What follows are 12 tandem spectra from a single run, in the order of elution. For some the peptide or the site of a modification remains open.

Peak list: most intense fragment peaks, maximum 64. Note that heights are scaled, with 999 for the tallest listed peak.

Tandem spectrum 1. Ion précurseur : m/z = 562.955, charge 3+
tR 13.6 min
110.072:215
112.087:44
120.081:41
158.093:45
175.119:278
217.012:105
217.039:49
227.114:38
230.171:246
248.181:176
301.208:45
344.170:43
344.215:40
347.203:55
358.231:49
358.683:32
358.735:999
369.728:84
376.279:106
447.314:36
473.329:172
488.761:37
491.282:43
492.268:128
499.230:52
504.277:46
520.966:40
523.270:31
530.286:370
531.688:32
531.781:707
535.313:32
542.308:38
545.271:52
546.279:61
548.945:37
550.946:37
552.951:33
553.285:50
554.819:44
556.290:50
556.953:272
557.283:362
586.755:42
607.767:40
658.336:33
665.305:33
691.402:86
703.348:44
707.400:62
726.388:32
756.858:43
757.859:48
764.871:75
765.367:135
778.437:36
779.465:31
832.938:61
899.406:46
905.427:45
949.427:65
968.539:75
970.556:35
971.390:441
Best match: (tmt)-ESQEMDSRPK(tmt) and a sodium ion in place of a proton (+21.982 Da), position not fixed by the fragments
Probability correct: 85%
Lower-ranked matches: something else (15%)
Precursor neutral mass: 1685.843 Da
Peak identities: 112.087 [imm R-NH3], 230.171 [cleaved tag], 358.735 [y4++], 376.279 [y1], 473.329 [y2], 556.290 [b3-H2O], 556.953 [p-H2O+++], 557.283 [y7++], 607.767 [b8++], 703.348 [b4], 971.390 [b6]

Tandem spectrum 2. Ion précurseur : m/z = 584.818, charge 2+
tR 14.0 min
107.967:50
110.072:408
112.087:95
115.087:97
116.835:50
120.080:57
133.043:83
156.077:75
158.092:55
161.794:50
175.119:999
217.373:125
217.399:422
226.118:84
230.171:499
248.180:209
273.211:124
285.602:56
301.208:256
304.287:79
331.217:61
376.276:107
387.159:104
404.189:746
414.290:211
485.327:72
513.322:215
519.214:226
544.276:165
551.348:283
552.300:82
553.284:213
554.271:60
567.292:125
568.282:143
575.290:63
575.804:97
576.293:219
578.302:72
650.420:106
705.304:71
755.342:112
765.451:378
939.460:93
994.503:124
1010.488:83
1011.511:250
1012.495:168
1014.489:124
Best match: (tmt)-ALHVN(deam)NDR
Probability correct: 99%
PTMs: a TMT 6/10/11-plex tag on the N-terminus and deamidation on N5 | Monoisotopic mass: 1167.6199 Da | Bond coverage: 6 of 7 | Precursor neutral mass: 1167.621 Da
Peak identities: 110.072 [imm H], 112.087 [imm R-NH3], 158.092 [y1-NH3], 175.119 [y1], 230.171 [cleaved tag], 273.211 [a1], 301.208 [b1], 387.159 [y3-NH3], 404.189 [y3], 414.290 [b2], 519.214 [y4], 551.348 [b3], 575.804 [p-H2O++], 650.420 [b4], 755.342 [y6], 765.451 [b5], 994.503 [b7]

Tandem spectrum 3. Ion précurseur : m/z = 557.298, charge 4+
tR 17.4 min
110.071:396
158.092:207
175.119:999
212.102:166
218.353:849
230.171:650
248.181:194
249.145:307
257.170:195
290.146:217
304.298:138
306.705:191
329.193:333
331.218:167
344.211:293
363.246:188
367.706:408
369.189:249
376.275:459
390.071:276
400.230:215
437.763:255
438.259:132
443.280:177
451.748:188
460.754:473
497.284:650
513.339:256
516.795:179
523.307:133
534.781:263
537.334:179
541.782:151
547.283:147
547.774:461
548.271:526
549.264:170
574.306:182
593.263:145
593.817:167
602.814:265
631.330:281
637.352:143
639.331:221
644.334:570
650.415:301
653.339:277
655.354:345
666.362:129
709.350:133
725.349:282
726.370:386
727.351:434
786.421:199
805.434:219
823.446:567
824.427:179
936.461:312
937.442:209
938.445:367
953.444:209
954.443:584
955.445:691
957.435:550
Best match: (tmt)-HVALHSASN(deam)GTPPAGTPPGAR selected as M+1
Probability correct: 90%
PTMs: a TMT 6/10/11-plex tag on the N-terminus and deamidation on N9 | Monoisotopic mass: 2224.1552 Da | Bond coverage: 12 of 20 | Precursor neutral mass: 2225.163 Da (M+1 peak)
Peak identities: 110.071 [imm H], 158.092 [y1-NH3], 175.119 [y1], 230.171 [cleaved tag], 249.145 [y5++], 400.230 [y4], 437.763 [b6++], 451.748 [y10-H2O++], 460.754 [y10++], 497.284 [y5], 516.795 [b8++], 537.334 [b3], 574.306 [b9++], 593.817 [b10-H2O++], 602.814 [b10++], 637.352 [y7-H2O], 644.334 [b11-H2O++], 650.415 [b4], 653.339 [b11++], 655.354 [y7], 805.434 [y9-H2O], 823.446 [y9]

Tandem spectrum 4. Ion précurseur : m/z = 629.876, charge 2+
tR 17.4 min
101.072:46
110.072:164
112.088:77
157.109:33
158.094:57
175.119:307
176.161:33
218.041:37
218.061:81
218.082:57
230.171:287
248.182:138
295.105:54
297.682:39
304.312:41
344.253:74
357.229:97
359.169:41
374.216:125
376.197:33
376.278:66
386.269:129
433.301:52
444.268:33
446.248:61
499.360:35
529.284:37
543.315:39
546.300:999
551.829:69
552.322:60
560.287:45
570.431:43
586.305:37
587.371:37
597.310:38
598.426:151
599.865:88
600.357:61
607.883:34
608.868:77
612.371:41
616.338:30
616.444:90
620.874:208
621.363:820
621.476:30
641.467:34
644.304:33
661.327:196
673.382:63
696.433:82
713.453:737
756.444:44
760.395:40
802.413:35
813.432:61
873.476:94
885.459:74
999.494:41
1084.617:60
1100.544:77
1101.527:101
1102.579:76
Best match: (tmt)-RLVN(deam)AVGSGR
Probability correct: 99%
PTMs: a TMT 6/10/11-plex tag on the N-terminus and deamidation on N4 | Monoisotopic mass: 1257.7356 Da | Bond coverage: 6 of 9 | Precursor neutral mass: 1257.737 Da
Peak identities: 112.088 [imm R-NH3], 157.109 [y1-H2O], 158.094 [y1-NH3], 175.119 [y1], 230.171 [cleaved tag], 359.169 [y4-NH3], 376.197 [y4], 386.269 [b1], 499.360 [b2], 546.300 [y6], 570.431 [a3], 598.426 [b3], 620.874 [p-H2O++], 621.363 [p-NH3++], 644.304 [y7-NH3], 661.327 [y7], 696.433 [b4-NH3], 713.453 [b4], 760.395 [y8], 873.476 [y9], 1084.617 [b9]

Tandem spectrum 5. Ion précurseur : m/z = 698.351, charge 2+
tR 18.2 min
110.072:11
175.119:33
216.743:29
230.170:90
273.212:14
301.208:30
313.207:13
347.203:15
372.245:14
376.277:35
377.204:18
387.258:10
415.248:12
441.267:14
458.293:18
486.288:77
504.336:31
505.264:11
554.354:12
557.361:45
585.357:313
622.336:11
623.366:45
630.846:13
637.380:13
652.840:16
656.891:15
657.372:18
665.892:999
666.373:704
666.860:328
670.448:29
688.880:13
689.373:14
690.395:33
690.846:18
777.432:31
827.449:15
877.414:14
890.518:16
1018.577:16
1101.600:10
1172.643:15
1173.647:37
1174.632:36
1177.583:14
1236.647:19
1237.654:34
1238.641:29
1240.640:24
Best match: (tmt)-AAM(ox)GVNMETAR
Probability correct: 50%
Lower-ranked matches: something else (50%)
Precursor neutral mass: 1394.687 Da
Peak identities: 175.119 [y1], 230.170 [cleaved tag], 273.212 [a1], 301.208 [b1], 347.203 [y3], 372.245 [b2], 877.414 [y8]

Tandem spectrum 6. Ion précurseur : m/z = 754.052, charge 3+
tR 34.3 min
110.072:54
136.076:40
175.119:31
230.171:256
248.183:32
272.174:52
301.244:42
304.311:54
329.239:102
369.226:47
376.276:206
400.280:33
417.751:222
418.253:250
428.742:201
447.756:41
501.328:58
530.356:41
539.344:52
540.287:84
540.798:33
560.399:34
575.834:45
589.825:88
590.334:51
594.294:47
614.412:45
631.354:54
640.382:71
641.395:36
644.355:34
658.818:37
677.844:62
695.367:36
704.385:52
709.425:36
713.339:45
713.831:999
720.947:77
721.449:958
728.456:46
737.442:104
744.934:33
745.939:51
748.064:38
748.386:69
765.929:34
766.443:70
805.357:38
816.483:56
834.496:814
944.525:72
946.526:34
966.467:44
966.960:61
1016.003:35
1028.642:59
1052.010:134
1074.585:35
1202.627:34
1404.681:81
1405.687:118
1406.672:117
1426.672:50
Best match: (tmt)-VATLNSEEESDPPTYK(tmt) plus a sodium ion in place of a proton (+21.982 Da), site not determined
Probability correct: 90%
Precursor neutral mass: 2259.134 Da
Peak identities: 136.076 [imm Y], 230.171 [cleaved tag], 301.244 [a1], 329.239 [b1], 369.226 [y4++], 376.276 [y1], 400.280 [b2], 417.751 [y5++], 501.328 [b3], 539.344 [y2], 594.294 [y8++], 614.412 [b4], 640.382 [y3], 658.818 [y9++], 728.456 [b5], 737.442 [y4], 748.064 [p-H2O+++], 748.386 [p-NH3+++], 816.483 [y5-H2O], 834.496 [y5], 944.525 [b7], 966.467 [y15++], 966.960 [y15++ isotope], 1202.627 [b9], 1426.672 [b11]

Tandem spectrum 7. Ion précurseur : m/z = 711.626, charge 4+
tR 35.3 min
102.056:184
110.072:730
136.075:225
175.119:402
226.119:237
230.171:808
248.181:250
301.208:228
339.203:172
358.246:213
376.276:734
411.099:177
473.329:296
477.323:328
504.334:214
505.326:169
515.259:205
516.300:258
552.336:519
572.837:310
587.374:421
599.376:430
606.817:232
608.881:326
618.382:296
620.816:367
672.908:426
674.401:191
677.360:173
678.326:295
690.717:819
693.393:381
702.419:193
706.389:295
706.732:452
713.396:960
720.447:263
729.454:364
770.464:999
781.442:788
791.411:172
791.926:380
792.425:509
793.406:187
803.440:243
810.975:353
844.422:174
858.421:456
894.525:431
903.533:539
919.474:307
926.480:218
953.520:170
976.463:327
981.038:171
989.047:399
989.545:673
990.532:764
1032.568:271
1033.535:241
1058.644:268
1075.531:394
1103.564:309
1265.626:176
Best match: (tmt)-TETIETEVEPTPHPQPLSTEK(tmt) with a sodium ion in place of a proton (+21.982 Da); the site is not settled
Probability correct: 40%
Lower-ranked matches: something else (60%)
Precursor neutral mass: 2842.475 Da
Peak identities: 102.056 [imm E], 110.072 [imm H], 230.171 [cleaved tag], 376.276 [y1], 505.326 [y2], 516.300 [y7++], 674.401 [b4], 693.393 [y4], 803.440 [b5], 858.421 [b13++], 903.533 [y6], 1033.535 [b7], 1265.626 [b9-H2O]

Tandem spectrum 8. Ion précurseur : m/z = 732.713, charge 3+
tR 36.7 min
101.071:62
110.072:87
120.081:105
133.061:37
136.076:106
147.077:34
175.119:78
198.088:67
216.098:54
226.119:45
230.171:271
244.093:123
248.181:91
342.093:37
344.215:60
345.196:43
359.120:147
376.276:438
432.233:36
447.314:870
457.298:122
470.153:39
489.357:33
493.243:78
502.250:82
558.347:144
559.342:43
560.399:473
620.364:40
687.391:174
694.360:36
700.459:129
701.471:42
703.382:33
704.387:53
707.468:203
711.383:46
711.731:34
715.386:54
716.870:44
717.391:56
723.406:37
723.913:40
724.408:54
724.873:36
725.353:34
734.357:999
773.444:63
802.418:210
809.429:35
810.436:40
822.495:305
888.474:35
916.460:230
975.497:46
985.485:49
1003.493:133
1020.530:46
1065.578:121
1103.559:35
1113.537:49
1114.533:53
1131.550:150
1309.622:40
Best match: (tmt)-NLTEDNSQN(deam)QDFIAK(tmt)
Probability correct: 55%
Lower-ranked matches: (tmt)-NLTEDNSQNQ(deam)DFIAK(tmt) (45%)
Precursor neutral mass: 2195.117 Da
Peak identities (best match): 101.071 [imm Q], 120.081 [imm F], 198.088 [internal SQ-H2O], 216.098 [internal SQ], 230.171 [cleaved tag], 244.093 [internal QN(deam)], 344.215 [b1], 359.120 [internal EDN], 376.276 [y1], 447.314 [y2], 457.298 [b2], 558.347 [b3], 560.399 [y3], 687.391 [b4], 707.468 [y4], 802.418 [b5], 822.495 [y5], 916.460 [b6], 975.497 [a7], 985.485 [b7-H2O], 1003.493 [b7], 1065.578 [y7], 1103.559 [a8], 1113.537 [b8-H2O], 1114.533 [b8-NH3], 1131.550 [b8]

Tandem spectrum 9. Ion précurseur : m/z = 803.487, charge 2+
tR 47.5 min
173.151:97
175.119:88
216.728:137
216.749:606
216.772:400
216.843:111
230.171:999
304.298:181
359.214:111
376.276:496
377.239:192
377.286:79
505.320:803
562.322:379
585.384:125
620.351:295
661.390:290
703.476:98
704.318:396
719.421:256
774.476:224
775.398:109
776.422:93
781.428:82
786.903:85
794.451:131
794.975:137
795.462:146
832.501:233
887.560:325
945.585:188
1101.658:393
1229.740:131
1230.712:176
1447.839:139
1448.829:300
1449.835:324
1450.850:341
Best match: (tmt)-FGQVLLVDEK(tmt)
Probability correct: 99%
PTMs: a TMT 6/10/11-plex tag on the N-terminus and a TMT 6/10/11-plex tag on K10 | Monoisotopic mass: 1604.9543 Da | Bond coverage: 8 of 9 | Precursor neutral mass: 1604.959 Da
Peak identities: 230.171 [cleaved tag], 376.276 [y1], 377.239 [b1], 505.320 [y2], 562.322 [b3], 620.351 [y3], 661.390 [b4], 719.421 [y4], 774.476 [b5], 794.975 [p-NH3++], 832.501 [y5], 887.560 [b6], 945.585 [y6], 1101.658 [b8], 1229.740 [y9], 1230.712 [b9]

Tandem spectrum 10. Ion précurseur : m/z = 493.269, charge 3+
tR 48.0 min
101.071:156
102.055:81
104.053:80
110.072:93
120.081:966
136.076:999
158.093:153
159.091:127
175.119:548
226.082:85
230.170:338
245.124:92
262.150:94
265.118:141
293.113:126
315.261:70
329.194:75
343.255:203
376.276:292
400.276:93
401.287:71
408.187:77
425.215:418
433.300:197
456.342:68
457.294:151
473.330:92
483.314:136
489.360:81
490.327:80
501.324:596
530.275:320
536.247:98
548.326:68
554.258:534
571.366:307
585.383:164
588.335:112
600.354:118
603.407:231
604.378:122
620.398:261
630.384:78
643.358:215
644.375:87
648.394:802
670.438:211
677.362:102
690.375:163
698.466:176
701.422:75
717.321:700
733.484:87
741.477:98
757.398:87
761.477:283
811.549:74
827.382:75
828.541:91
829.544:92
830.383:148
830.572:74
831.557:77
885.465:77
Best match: (tmt)-LGTFLYEYSR
Probability correct: 99%
PTMs: a TMT 6/10/11-plex tag on the N-terminus | Monoisotopic mass: 1476.7816 Da | Bond coverage: 9 of 9 | Precursor neutral mass: 1476.785 Da
Peak identities: 102.055 [imm E], 120.081 [imm F], 136.076 [imm Y], 158.093 [y1-NH3], 175.119 [y1], 230.170 [cleaved tag], 245.124 [y2-NH3], 262.150 [y2], 265.118 [internal YE-CO], 293.113 [internal YE], 315.261 [a1], 343.255 [b1], 400.276 [b2], 408.187 [y3-NH3], 425.215 [y3], 473.330 [a3], 483.314 [b3-H2O], 501.324 [b3], 536.247 [y4-H2O], 554.258 [y4], 620.398 [a4], 630.384 [b4-H2O], 648.394 [b4], 717.321 [y5], 733.484 [a5], 761.477 [b5]

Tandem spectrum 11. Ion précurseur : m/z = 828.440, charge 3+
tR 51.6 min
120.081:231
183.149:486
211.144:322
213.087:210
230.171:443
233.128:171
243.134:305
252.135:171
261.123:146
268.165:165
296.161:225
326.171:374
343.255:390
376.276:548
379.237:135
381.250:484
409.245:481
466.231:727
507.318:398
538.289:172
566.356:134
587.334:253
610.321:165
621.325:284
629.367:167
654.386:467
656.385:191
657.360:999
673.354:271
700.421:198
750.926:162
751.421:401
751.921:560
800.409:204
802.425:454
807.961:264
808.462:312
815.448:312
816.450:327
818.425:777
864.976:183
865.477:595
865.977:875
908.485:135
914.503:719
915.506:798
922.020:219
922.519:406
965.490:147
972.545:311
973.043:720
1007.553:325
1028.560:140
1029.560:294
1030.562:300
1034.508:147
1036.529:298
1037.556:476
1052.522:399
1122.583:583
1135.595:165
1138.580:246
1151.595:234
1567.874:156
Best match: (tmt)-LPGC(cam)PPGVDPIVSFP(ox)VALSC(cam)R
Probability correct: 35%
Lower-ranked matches: something else (65%)
Precursor neutral mass: 2482.298 Da
Peak identities: 120.081 [imm F], 230.171 [cleaved tag], 252.135 [internal PPG], 326.171 [internal DPI], 343.255 [b1], 466.231 [internal PPGVD], 629.367 [a4], 657.360 [b4], 800.409 [y7-H2O], 818.425 [y7], 908.485 [b7], 965.490 [y8], 1007.553 [b8], 1034.508 [y9-H2O], 1052.522 [y9], 1122.583 [b9], 1151.595 [y10]

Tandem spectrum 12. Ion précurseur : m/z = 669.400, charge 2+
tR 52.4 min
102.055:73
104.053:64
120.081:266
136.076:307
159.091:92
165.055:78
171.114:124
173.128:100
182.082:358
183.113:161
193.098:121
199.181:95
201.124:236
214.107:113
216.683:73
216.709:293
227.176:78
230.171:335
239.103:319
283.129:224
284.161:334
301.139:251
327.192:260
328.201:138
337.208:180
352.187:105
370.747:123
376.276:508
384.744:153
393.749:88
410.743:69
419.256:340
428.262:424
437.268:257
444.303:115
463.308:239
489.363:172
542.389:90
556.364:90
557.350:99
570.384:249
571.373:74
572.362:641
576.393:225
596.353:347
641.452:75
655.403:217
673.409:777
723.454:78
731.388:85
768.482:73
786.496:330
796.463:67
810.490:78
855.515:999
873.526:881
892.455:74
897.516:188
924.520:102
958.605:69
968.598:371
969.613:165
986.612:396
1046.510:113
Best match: (tmt)-TLQTISLLGY
Probability correct: 99%
PTMs: a TMT 6/10/11-plex tag on the N-terminus | Monoisotopic mass: 1336.7805 Da | Bond coverage: 8 of 9 | Precursor neutral mass: 1336.785 Da
Peak identities: 136.076 [imm Y], 171.114 [internal LG], 173.128 [internal IS-CO], 182.082 [y1], 183.113 [internal IS-H2O], 199.181 [internal LL-CO], 201.124 [internal IS], 227.176 [internal LL], 230.171 [cleaved tag], 239.103 [y2], 352.187 [y3], 444.303 [b2], 572.362 [b3], 655.403 [b4-H2O], 673.409 [b4], 768.482 [b5-H2O], 786.496 [b5], 855.515 [b6-H2O], 873.526 [b6], 968.598 [b7-H2O], 986.612 [b7]

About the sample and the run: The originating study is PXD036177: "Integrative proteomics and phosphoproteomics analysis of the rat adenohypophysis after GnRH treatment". The sample under study is from Rattus norvegicus. Adenohypophysis lysed in 8 M urea, reduced, alkylated, trypsin digested, TMT labelled, high-pH reverse-phase fractionated, IMAC phosphopeptide enrichment; EASY-nLC 1200 nanoLC coupled to Q Exactive HF-X, DDA, MaxQuant. Sample details: material: adenohypophysis; multiplexed conditions: negative control and GnRH (gonadorelin) treated. Protein digestion was performed with trypsin. Method used for fragmentation: HCD.